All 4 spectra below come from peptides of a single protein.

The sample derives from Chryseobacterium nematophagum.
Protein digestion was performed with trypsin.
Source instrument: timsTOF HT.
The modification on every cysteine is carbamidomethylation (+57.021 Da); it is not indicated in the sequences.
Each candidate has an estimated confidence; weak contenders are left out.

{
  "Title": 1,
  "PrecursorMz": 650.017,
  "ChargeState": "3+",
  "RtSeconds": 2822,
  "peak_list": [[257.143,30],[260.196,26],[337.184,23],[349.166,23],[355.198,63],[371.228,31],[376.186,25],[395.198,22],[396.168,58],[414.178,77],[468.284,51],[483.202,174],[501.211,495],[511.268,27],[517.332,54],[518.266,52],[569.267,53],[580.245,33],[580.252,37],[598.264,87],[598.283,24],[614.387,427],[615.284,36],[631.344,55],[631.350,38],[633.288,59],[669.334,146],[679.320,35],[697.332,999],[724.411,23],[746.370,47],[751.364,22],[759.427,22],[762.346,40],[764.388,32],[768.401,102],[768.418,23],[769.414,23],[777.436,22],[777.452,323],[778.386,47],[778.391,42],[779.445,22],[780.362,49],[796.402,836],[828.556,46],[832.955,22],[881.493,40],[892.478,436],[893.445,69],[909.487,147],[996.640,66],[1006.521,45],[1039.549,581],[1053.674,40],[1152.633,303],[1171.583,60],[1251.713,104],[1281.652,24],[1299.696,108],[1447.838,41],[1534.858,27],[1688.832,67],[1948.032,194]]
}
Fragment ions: 260.196 = y2 +IK | 517.332 = y4 +KE | 614.387 = y5 +P | 777.452 = y6 +Y | 892.478 = y7 +D | 1039.549 = y8 +F | 1152.633 = y9 +L | 1251.713 = y10 +V | 1447.838 = y12 +PV | 724.411 = y12++ | 1534.858 = y13 +S | 414.178 = b3 +HFE | 501.211 = b4 +S | 598.264 = b5 +P | 697.332 = b6 +V | 349.166 = b6++ | 796.402 = b7 +V | 909.487 = b8 +L | 1171.583 = b10 +FD | 1688.832 = b14 | 371.228 = y3-H2O | 511.268 = y8-H2O++ | 396.168 = b3-H2O | 483.202 = b4-H2O | 580.252 = b5-H2O | 679.320 = b6-H2O | 778.386 = b7-H2O | 257.143 = a2 | 669.334 = a6 | 768.401 = a7 | 881.493 = a8 | 1948.032 = parent | 355.198 = int. PKE | 376.186 = int. LFD | 468.284 = int. PKEI | 518.266 = int. YPKE
Matches: {"HFESPVVLFDYPKEIK": "99%"}

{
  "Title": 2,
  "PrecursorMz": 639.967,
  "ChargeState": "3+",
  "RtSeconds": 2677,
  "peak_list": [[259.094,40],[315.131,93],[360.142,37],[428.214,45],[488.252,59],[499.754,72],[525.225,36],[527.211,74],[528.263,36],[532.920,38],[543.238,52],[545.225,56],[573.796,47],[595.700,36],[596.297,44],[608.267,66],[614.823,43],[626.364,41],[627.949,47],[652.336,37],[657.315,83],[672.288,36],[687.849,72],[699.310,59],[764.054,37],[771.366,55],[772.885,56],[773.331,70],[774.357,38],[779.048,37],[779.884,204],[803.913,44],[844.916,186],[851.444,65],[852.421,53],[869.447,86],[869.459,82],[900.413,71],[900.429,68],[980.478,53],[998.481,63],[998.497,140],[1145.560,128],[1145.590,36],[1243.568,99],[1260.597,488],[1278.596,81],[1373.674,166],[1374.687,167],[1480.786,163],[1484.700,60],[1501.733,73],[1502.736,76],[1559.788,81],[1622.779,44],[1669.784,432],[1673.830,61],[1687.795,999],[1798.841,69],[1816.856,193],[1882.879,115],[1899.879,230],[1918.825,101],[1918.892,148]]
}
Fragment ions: 626.364 = y5 | 869.447 = y7 +QD | 998.497 = y8 +E | 499.754 = y8++ | 1145.560 = y9 +F | 1260.597 = y10 +D | 1373.674 = y11 +I | 1501.733 = y12 +Q | 779.884 = y13++ +G | 1687.795 = y14 +E | 1816.856 = y15 +E | 360.142 = b3 +TEE | 545.225 = b5 +GQ | 773.331 = b7 +ID | 851.444 = y7-H2O | 852.421 = y7-NH3 | 980.478 = y8-H2O | 1243.568 = y10-NH3 | 1484.700 = y12-NH3 | 771.366 = y13-NH3++ | 1669.784 = y14-H2O | 1798.841 = y15-H2O | 900.413 = y15-NH3++ | 527.211 = b5-H2O | 259.094 = int. EE | 315.131 = int. EGQ | 428.214 = int. EGQI | 1374.687 = y11 iso1 | 1502.736 = y12 iso1
Matches: {"TEEGQIDFEQDFFGKK": "99%"}

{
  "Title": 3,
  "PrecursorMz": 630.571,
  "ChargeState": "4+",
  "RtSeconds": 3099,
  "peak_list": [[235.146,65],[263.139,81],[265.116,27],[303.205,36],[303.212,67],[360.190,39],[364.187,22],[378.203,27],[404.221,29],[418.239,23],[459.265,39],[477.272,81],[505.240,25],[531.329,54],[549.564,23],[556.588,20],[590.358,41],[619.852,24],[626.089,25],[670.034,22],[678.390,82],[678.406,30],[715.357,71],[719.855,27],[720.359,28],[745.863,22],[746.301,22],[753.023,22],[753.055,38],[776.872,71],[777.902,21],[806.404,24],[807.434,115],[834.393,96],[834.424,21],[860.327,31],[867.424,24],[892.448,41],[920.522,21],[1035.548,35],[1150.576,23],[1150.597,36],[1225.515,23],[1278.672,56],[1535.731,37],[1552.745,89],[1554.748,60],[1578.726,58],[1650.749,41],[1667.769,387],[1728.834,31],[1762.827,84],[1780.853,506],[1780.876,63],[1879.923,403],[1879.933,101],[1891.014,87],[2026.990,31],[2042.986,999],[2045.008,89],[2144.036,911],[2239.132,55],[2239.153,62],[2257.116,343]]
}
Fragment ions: 303.212 = y2 +KR | 418.239 = y3 +D | 531.329 = y4 +L | 678.390 = y5 +F | 807.434 = y6 +E | 404.221 = y6++ | 920.522 = y7 +L | 1035.548 = y8 +D | 1150.576 = y9 +D | 1278.672 = y10 +K | 719.855 = y11++ +C | 1552.745 = y12 +N | 776.872 = y12++ | 1667.769 = y13 +D | 834.393 = y13++ | 1780.853 = y14 +L | 1879.923 = y15 +V | 2042.986 = y16 +Y | 2144.036 = y17 +T | 715.357 = y17+++ | 2257.116 = y18 +I | 263.139 = b2 +YV | 477.272 = b4 +IT | 1535.731 = y12-NH3 | 1650.749 = y13-NH3 | 459.265 = b4-H2O | 235.146 = a2 | 265.116 = int. TY | 360.190 = int. ITY-H2O | 364.187 = int. TYV | 378.203 = int. ITY | 720.359 = y11++ iso1
Matches: {"YVITYVLDNCKDDLEFLDKR": "99%"}

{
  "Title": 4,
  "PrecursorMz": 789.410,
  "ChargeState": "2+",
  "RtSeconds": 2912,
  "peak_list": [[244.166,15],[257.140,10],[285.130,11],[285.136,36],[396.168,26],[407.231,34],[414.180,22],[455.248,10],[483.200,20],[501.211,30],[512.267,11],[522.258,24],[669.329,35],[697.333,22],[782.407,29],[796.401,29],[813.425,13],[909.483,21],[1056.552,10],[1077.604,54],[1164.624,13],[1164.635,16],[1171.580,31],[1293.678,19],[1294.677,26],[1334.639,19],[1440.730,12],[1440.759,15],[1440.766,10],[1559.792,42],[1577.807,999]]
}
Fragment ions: 244.166 = y2 +PK | 407.231 = y3 +Y | 522.258 = y4 +D | 669.329 = y5 +F | 782.407 = y6 +L | 1077.604 = y9 +PVV | 1164.635 = y10 +S | 1293.678 = y11 +E | 1440.730 = y12 +F | 285.136 = b2 +HF | 414.180 = b3 +E | 501.211 = b4 +S | 697.333 = b6 +PV | 796.401 = b7 +V | 909.483 = b8 +L | 455.248 = b8++ | 1056.552 = b9 +F | 1171.580 = b10 +D | 1334.639 = b11 +Y | 396.168 = b3-H2O | 483.200 = b4-H2O | 257.140 = a2 | 1577.807 = parent | 1294.677 = y11 iso1
Matches: {"HFESPVVLFDYPK": "99%"}

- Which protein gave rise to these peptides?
  Asparagine--tRNA ligase (asnS, A0A3M7TF71).

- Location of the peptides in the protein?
  TEEGQIDFEQDFFGKK (188-203), YVITYVLDNCKDDLEFLDKR (270-289), HFESPVVLFDYPK (365-377), HFESPVVLFDYPKEIK (365-380).

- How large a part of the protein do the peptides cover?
  11% coverage, from 52 of 482 residues.